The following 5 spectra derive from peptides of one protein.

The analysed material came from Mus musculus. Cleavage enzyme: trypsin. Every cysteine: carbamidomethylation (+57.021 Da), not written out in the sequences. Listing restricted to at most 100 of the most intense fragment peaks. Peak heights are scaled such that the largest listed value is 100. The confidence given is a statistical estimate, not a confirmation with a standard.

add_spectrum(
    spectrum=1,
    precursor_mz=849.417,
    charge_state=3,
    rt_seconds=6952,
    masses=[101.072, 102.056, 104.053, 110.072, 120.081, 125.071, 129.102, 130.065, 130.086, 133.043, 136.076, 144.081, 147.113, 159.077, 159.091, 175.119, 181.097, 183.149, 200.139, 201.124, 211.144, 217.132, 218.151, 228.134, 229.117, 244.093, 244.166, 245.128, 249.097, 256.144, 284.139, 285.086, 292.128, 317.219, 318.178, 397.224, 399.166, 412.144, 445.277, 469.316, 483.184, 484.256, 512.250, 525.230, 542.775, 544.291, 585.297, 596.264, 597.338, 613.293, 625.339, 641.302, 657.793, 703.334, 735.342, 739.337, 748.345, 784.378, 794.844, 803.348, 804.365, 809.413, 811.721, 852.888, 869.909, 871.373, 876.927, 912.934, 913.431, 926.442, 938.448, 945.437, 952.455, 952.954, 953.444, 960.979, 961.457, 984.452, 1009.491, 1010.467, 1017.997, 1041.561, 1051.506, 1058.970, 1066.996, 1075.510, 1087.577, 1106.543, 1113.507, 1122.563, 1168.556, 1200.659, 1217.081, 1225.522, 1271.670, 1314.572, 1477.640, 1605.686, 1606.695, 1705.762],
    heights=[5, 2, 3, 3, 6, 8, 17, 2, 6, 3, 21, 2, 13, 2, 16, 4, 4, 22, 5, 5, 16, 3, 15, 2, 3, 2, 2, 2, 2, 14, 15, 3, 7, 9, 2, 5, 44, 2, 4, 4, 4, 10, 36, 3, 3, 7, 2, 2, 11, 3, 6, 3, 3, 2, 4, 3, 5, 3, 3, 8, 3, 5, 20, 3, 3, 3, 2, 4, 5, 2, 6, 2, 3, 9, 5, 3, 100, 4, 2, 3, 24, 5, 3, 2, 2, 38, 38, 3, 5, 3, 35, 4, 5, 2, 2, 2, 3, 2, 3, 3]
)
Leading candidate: LPWDIPEQCREAIENSYQVAK
Match confidence: secure, 99%
Other candidates: none
Fragment annotation:
y1: 147.113
y2: 218.151
y3: 317.219
y4: 445.277
y7: 809.413
y8: 938.448
y10: 1122.563
y13^2: 784.378
y15^2: 912.934
y16^2: 961.457
y17^2: 1017.997
y18^2: 1075.510
y19^2: 1168.556
y20^2: 1217.081
y20^3: 811.721
b2: 211.144
b3: 397.224
b4: 512.250
b5: 625.339
b12^2: 748.345
b15^2: 926.442
y1-H2O: 129.102
y1-NH3: 130.086
y2-H2O: 200.139
y2-NH3: 201.124
y16-H2O^2: 952.455
y16-NH3^2: 952.954
y17-NH3^2: 1009.491
y18-NH3^2: 1066.996
b12-H2O^2: 739.337
a2: 183.149
a4: 484.256
a5: 597.338
QV internal: 228.134
DI internal: 229.117
EN internal: 244.093
PW-CO internal: 256.144
PW internal: 284.139
YQ internal: 292.128
PWD internal: 399.166
immonium Q: 101.072
immonium E: 102.056
immonium C(cam): 133.043
immonium Y: 136.076
immonium W: 159.091
y15^2+i: 913.431

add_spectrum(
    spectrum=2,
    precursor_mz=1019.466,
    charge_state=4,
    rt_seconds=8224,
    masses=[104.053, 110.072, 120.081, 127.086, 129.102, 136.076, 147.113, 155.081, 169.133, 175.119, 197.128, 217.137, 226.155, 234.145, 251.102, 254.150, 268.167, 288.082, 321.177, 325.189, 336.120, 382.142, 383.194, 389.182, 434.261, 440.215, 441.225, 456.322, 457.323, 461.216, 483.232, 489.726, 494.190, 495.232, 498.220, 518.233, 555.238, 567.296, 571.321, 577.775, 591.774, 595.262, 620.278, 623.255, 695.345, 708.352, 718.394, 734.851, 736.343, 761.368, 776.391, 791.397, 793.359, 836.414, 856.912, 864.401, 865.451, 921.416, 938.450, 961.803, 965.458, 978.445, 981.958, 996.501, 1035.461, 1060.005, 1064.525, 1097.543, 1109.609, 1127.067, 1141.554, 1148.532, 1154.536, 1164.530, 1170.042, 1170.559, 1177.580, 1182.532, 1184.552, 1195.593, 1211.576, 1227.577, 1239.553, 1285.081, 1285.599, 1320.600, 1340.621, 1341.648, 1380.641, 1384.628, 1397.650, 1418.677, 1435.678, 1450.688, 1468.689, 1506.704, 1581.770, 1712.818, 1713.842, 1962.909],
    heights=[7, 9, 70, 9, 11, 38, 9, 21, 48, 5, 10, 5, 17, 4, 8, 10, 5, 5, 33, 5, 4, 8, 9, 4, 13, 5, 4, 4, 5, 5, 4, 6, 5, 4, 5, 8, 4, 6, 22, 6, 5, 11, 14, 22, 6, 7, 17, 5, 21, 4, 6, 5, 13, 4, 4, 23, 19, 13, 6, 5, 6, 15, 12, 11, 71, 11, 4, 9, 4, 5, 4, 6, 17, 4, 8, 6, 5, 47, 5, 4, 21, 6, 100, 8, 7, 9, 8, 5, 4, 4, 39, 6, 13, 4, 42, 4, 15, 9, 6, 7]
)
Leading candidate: [Gln->pyro-Glu]-QYPNHLGAGGGFGPVADDGYGVSYMIAGENTMFFHISSK
Match confidence: secure, 99%
Other candidates: none
Fragment annotation:
y1: 147.113
y2: 234.145
y3: 321.177
y4: 434.261
y5: 571.321
y6: 718.394
y7: 865.451
y8: 996.501
y9: 1097.543
y10: 1211.576
y11: 1340.621
y12: 1397.650
y13: 1468.689
y13^2: 734.851
y14: 1581.770
y14^2: 791.397
y15: 1712.818
y15^2: 856.912
y16^2: 938.450
y17: 1962.909
y17^2: 981.958
y19^2: 1060.005
y20^2: 1141.554
y20^3: 761.368
y21^2: 1170.042
y22^2: 1227.577
y23^2: 1285.081
y24^2: 1320.600
y26^2: 1418.677
b5: 623.255
b6: 736.343
b7: 793.359
b8: 864.401
b9: 921.416
b9^2: 461.216
b10: 978.445
b10^2: 489.726
b11: 1035.461
b11^2: 518.233
b12: 1182.532
b12^2: 591.774
b13: 1239.553
b13^2: 620.278
b15: 1435.678
b16: 1506.704
y1-H2O: 129.102
y12-NH3: 1380.641
y13-H2O: 1450.688
b12-H2O: 1164.530
a5: 595.262
a6: 708.352
a12: 1154.536
GP-CO internal: 127.086
GP internal: 155.081
PV-CO internal: 169.133
PV internal: 197.128
SY internal: 251.102
GPV internal: 254.150
PVA internal: 268.167
DDG internal: 288.082
GPVA internal: 325.189
DGY internal: 336.120
SYM internal: 382.142
PVAD internal: 383.194
SYMI internal: 495.232
PVADD internal: 498.220
PVADDG internal: 555.238
immonium M: 104.053
immonium H: 110.072
immonium F: 120.081
immonium Y: 136.076

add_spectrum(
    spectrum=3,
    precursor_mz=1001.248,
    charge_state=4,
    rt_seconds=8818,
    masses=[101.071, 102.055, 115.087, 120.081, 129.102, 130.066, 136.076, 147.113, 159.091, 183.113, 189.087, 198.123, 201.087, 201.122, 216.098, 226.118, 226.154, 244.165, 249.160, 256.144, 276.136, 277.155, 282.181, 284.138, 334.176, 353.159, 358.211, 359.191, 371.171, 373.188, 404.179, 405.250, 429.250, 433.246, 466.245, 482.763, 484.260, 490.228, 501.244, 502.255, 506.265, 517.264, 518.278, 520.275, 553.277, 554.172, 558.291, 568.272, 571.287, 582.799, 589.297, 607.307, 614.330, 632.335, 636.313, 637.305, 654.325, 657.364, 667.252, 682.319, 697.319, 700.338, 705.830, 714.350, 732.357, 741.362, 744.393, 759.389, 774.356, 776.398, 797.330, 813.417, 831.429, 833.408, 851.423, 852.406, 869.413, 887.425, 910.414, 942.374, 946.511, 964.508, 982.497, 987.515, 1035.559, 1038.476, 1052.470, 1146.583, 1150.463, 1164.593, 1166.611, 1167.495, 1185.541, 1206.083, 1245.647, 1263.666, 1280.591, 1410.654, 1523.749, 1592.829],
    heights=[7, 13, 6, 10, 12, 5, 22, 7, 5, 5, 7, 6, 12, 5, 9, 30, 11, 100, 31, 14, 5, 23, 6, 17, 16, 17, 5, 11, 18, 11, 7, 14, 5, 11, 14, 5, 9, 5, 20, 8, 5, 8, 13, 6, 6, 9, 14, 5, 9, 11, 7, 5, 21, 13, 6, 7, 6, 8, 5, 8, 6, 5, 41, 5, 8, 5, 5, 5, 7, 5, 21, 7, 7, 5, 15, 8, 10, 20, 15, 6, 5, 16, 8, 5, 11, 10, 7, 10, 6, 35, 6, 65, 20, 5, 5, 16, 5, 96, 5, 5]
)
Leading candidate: YLGVSSPFLAEVLSEPWSLSTSQIPQFQICMFDPK
Match confidence: secure, 99%
Other candidates: none
Fragment annotation:
y1: 147.113
y2: 244.165
y3: 359.191
y4: 506.265
y5: 637.305
y6: 797.330
y7: 910.414
y8: 1038.476
y9: 1185.541
y11: 1410.654
y11^2: 705.830
y12: 1523.749
b2: 277.155
b3: 334.176
b4: 433.246
b5: 520.275
b6: 607.307
b8: 851.423
b9: 964.508
b10: 1035.559
b11: 1164.593
b12: 1263.666
b15: 1592.829
y1-H2O: 129.102
y2-H2O: 226.154
y11-NH3^2: 697.319
b6-H2O: 589.297
b8-H2O: 833.408
b9-H2O: 946.511
b11-H2O: 1146.583
b12-H2O: 1245.647
a2: 249.160
a4: 405.250
LS-H2O internal: 183.113
ST internal: 189.087
PQ-CO internal: 198.123
AE internal: 201.087
LS internal: 201.122
SQ internal: 216.098
PQ internal: 226.118
PW-CO internal: 256.144
QF internal: 276.136
PW internal: 284.138
PWS-H2O internal: 353.159
PFL internal: 358.211
PWS internal: 371.171
PQF internal: 373.188
STSQ internal: 404.179
PFLA internal: 429.250
PQFQ internal: 501.244
CMFD internal: 554.172
PFLAE internal: 558.291
PWSLS internal: 571.287
PQFQI internal: 614.330
PFLAEV internal: 657.364
PQFQIC internal: 774.356
immonium Q: 101.071
immonium E: 102.055
immonium F: 120.081
immonium Y: 136.076
immonium W: 159.091

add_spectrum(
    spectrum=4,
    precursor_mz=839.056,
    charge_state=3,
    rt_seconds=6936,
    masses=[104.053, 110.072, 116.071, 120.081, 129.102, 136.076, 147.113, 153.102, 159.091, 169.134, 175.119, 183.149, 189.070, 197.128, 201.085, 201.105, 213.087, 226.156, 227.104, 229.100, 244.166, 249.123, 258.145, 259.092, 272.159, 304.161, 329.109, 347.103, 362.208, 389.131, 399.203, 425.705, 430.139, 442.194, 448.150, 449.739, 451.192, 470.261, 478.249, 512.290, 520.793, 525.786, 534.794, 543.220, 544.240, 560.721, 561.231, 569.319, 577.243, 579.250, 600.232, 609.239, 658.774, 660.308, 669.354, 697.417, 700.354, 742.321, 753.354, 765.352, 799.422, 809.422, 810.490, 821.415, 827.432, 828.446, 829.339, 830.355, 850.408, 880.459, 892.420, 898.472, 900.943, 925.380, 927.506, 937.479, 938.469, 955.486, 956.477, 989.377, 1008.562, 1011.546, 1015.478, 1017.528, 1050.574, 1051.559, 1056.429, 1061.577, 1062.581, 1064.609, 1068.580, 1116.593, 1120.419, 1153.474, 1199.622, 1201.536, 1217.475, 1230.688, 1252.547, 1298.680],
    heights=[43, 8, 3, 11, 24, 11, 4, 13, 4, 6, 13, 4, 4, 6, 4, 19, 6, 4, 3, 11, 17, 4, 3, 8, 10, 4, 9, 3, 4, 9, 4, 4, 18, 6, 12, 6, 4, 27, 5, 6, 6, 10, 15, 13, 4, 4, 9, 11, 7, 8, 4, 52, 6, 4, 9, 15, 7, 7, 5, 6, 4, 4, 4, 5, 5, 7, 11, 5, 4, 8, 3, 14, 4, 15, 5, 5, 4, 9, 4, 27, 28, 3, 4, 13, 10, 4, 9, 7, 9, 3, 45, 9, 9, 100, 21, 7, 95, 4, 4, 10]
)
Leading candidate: EEIKPVMALGMVPMCSYQM[Oxidation]ER
Match confidence: secure, 99%
Other candidates: none
Fragment annotation:
y1: 175.119
y2: 304.161
y3: 451.192
y4: 579.250
y5: 742.321
y6: 829.339
y7: 989.377
y8: 1120.419
y8^2: 560.721
y9: 1217.475
y9^2: 609.239
y10^2: 658.774
b2: 259.092
b7: 827.432
b8: 898.472
b8^2: 449.739
b9: 1011.546
b10: 1068.580
b10^2: 534.794
b11: 1199.622
b12: 1298.680
y6-CH4SO: 765.352
y7-CH4SO: 925.380
y8-CH4SO: 1056.429
y9-CH4SO: 1153.474
y9-CH4SO^2: 577.243
y9-H2O^2: 600.232
y10-CH4SO: 1252.547
b7-H2O: 809.422
b8-H2O: 880.459
b10-H2O: 1050.574
b10-NH3: 1051.559
b10-H2O^2: 525.786
PV-CO internal: 169.134
GM internal: 189.070
PV internal: 197.128
PM-CO internal: 201.105
KP internal: 226.156
PM internal: 229.100
PMC internal: 389.131
PVMA internal: 399.203
PVMAL internal: 512.290
immonium M: 104.053
immonium Y: 136.076

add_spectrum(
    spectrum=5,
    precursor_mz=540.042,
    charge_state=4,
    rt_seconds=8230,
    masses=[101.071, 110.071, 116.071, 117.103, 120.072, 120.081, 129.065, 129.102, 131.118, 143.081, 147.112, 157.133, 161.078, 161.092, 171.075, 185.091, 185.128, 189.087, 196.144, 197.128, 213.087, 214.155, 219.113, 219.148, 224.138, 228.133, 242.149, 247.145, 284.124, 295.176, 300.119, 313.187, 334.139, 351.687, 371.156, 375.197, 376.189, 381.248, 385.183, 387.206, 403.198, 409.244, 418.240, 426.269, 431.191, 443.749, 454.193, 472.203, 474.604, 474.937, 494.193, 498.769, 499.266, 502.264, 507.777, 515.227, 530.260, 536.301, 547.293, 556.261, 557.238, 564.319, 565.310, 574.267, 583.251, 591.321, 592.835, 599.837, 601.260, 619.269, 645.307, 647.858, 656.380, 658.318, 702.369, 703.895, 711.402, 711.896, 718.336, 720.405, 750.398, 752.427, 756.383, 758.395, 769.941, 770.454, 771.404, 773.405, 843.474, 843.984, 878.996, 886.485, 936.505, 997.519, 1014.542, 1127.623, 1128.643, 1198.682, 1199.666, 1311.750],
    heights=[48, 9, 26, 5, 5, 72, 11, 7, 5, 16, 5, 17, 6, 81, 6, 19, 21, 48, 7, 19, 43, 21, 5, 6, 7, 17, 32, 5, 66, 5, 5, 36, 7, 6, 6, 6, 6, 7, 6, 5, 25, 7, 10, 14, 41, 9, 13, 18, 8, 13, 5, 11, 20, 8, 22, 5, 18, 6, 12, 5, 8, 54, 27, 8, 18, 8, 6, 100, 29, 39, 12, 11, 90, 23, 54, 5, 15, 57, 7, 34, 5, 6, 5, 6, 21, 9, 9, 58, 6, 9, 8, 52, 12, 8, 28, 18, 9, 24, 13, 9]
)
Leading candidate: TSPDAFVQIALQLAHFRDK
Match confidence: secure, 99%
Other candidates: none
Fragment annotation:
y1: 147.112
y3: 418.240
y4: 565.310
y5: 702.369
y5^2: 351.687
y6: 773.405
y6^2: 387.206
y7: 886.485
y7^2: 443.749
y8: 1014.542
y8^2: 507.777
y9: 1127.623
y9^2: 564.319
y10: 1198.682
y10^2: 599.837
y11: 1311.750
y11^2: 656.380
y12^2: 720.405
y13^2: 769.941
y14^2: 843.474
y15^2: 878.996
y16^2: 936.505
b2: 189.087
b5: 472.203
b6: 619.269
b7: 718.336
y1-H2O: 129.102
y4-H2O: 547.293
y6-NH3: 756.383
y8-NH3: 997.519
y8-H2O^2: 498.769
y8-NH3^2: 499.266
y10-NH3^2: 591.321
y11-NH3^2: 647.858
y12-H2O^2: 711.402
y12-NH3^2: 711.896
b2-H2O: 171.075
b5-H2O: 454.193
b6-H2O: 601.260
a2: 161.092
IA-CO internal: 157.133
SP internal: 185.091
IA internal: 185.128
PD internal: 213.087
QI-CO internal: 214.155
AF internal: 219.113
FV-CO internal: 219.148
VQ internal: 228.133
QI internal: 242.149
FV internal: 247.145
PDA internal: 284.124
SPD internal: 300.119
QIA internal: 313.187
DAF internal: 334.139
SPDA internal: 371.156
QIAL internal: 426.269
PDAF internal: 431.191
PDAFV internal: 530.260
HFRD internal: 556.261
PDAFVQ internal: 658.318
immonium Q: 101.071
immonium H: 110.071
immonium F: 120.081

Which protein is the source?
Carnitine O-palmitoyltransferase 1, muscle isoform (Cpt1b, Q924X2).

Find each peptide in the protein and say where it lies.
EEIKPVMALGMVPMCSYQMER (291-311), LPWDIPEQCREAIENSYQVAK (518-538), TSPDAFVQIALQLAHFRDK (564-582), YLGVSSPFLAEVLSEPWSLSTSQIPQFQICMFDPK (666-700), QYPNHLGAGGGFGPVADDGYGVSYMIAGENTMFFHISSK (701-739).

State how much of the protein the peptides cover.
They account for 135 of the protein's 772 residues (17%).